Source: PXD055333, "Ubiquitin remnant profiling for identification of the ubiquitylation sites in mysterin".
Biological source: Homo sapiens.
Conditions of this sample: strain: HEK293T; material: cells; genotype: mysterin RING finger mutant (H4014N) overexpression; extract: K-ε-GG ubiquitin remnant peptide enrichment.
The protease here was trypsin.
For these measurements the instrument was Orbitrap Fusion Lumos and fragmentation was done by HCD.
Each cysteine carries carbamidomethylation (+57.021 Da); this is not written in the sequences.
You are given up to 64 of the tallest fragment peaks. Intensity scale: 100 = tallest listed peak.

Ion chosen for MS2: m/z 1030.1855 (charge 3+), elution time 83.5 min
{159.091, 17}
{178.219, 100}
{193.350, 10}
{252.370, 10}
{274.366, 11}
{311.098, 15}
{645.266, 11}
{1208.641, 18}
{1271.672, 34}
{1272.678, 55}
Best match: GDWSVGAPGGVQEITYTVPADK[GG]CGLVIGK
Est. probability: 35%
Other contenders: GDWSVGAPGGVQEITYTVPADKCGLVIGK[GG] - 20%
Observed mass: 3087.535 Da
Assigned peaks (best match):
* 159.091 = W immonium
* 1208.641 = y22 2+
* 1271.672 = y11
* 1272.678 = y24 2+